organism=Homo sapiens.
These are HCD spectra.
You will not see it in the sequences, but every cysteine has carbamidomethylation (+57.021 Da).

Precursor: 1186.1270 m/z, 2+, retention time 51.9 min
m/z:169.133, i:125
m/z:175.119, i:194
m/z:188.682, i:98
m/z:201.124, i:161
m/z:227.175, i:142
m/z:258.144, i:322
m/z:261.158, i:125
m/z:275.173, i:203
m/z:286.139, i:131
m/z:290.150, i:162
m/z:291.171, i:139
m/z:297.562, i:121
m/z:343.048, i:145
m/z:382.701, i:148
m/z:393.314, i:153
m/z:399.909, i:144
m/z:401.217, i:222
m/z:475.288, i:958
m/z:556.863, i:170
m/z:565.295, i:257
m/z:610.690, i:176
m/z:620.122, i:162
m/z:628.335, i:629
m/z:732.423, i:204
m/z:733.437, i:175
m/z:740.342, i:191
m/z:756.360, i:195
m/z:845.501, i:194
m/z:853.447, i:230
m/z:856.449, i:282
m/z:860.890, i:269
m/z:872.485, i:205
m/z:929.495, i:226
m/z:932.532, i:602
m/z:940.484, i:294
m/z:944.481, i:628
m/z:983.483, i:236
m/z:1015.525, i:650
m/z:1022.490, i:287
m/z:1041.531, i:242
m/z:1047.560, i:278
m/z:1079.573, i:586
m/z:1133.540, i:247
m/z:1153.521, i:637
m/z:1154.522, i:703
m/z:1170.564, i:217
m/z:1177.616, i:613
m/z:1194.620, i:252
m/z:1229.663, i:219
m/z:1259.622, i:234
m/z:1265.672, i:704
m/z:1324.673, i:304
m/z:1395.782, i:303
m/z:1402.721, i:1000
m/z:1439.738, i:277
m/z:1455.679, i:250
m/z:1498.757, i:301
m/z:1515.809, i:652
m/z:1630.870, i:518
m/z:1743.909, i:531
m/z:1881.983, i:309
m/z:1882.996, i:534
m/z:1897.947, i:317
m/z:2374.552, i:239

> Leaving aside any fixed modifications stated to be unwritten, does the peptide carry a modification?
Modifications to report: none.

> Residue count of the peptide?
Length: 22 residues.

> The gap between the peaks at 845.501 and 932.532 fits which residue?
The distance between the peaks is 87.031, which fits the residue mass of serine (S), 87.032.

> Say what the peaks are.
275.173 [y(2) +QK], 475.288 [y(4) +SL], 732.423 [y(7) +SGI], 845.501 [y(8) +L], 932.532 [y(9) +S], 1047.560 [y(10) +D], 1194.620 [y(11) +F], 1265.672 [y(12) +A], 1402.721 [y(13) +H], 1515.809 [y(14) +L], 1630.870 [y(15) +D], 1743.909 [y(16) +L], 872.485 [y(16)^2], 628.335 [b(6)], 856.449 [b(8) +LD], 1177.616 [b(11) +LHA], 1324.673 [b(12) +F], 1439.738 [b(13) +D], 258.144 [y(2)-NH3], 940.484 [b(18)-NH3^2], 983.483 [b(19)-H2O^2], 201.124 [internal LS]

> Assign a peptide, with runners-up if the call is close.
VDLSNVLDLHAFDSLSGISLQK 99%

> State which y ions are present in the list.
y2, y4, y7, y8, y9, y10, y11, y12, y13, y14, y15 and y16.

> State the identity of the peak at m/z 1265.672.
At m/z 1265.672 the ion is y(12), which denotes the last 12 residues (AFDSLSGISLQK), charge 1+.

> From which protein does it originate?
Zinc-regulated GTPase metalloprotein activator 1E (ZNG1E, Q5RIA9), residues 237 to 258; number of other genes with the same peptide: 4.

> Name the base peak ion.
m/z 1402.721 represents y(13), namely the last 13 residues (HAFDSLSGISLQK), charge 1+.